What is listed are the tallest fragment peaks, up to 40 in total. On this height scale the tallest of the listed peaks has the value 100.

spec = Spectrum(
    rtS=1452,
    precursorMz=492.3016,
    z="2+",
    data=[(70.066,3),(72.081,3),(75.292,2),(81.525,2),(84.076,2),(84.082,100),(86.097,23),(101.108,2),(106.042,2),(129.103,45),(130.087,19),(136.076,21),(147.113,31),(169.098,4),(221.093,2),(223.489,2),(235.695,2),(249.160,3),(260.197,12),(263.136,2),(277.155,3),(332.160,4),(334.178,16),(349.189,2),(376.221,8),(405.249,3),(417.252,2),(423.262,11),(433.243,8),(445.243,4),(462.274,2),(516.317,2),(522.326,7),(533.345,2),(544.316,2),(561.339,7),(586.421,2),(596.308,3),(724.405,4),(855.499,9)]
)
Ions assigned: 147.113 = y1 +K, 260.197 = y2 +L, 423.262 = y3 +Y, 522.326 = y4 +V, 855.499 = y7 +GYL, 349.189 = b3 +KGY, 462.274 = b4 +L, 561.339 = b5 +V, 724.405 = b6 +Y, 129.103 = y1-H2O, 130.087 = y1-NH3, 405.249 = y3-H2O, 169.098 = b2-NH3, 332.160 = b3-NH3, 445.243 = b4-NH3, 544.316 = b5-NH3, 101.108 = a1, 533.345 = a5, 221.093 = GY internal, 249.160 = YL-CO internal, 277.155 = YL internal, 334.178 = GYL internal, 376.221 = YLV internal, 433.243 = GYLV internal, 72.081 = imm V, 84.082 = imm K-NH3, 86.097 = imm L/I, 136.076 = imm Y
Shortlist:
1. KGYLVYLK [confident]
Modifications: none | Theoretical neutral mass: 982.5852 Da | Mass error: +3.5 ppm | Matched intensity: 93% | Bonds covered: 6 of 7 | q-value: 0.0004 | Source protein: Translationally-controlled tumor protein homolog (SMACR_08885, A0A8S9A393) | Protein's organism: Sordaria macrospora | Observed mass: 982.589 Da

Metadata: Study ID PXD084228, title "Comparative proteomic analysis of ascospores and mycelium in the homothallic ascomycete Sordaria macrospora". The biological material was derived from Sordaria macrospora. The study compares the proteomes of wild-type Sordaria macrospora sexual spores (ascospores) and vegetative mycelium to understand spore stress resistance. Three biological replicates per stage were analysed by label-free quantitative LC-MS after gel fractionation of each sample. The sample: genotype: wild type; medium: SWG medium. The proteins were cleaved with trypsin. Precursors were fragmented using HCD; instrument: Q Exactive HF.